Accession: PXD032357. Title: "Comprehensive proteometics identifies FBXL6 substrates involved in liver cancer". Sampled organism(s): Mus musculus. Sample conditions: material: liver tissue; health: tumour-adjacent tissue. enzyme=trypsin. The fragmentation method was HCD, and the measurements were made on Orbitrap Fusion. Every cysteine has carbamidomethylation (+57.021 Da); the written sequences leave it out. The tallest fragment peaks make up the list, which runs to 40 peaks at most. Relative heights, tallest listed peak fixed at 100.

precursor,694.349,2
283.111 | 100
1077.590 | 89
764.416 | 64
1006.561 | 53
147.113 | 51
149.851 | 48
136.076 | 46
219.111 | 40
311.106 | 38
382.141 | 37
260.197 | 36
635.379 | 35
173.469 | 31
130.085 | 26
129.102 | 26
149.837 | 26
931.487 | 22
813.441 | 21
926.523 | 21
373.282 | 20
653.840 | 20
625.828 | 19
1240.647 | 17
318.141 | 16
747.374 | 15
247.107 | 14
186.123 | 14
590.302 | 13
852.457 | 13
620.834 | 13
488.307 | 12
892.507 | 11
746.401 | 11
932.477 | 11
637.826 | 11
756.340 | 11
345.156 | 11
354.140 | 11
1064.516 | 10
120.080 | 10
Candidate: M(ox)YAK(gg)EFDLLK, probability 99%
Mods: oxidation on M1 and a diglycine remnant of ubiquitin on K4
Explained intensity: 64%
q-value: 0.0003
Source protein: Flavin-containing monooxygenase 5 (Fmo5, P97872)
Residues: 94-103
Taxon: Mus musculus
Observed mass: 1386.683 Da
Matched peaks: 283.111 -> a2+, 1077.590 -> y8+, 764.416 -> y6+, 1006.561 -> y7+, 147.113 -> y1+, 136.076 -> imm Y, 311.106 -> b2+, 382.141 -> b3+, 260.197 -> y2+, 635.379 -> y5+, 130.085 -> y1-NH3+, 129.102 -> y1-H2O+, 373.282 -> y3+, 1240.647 -> y9+, 247.107 -> b2-CH4SO+, 620.834 -> y9++, 488.307 -> y4+, 746.401 -> y6-H2O+, 120.080 -> imm F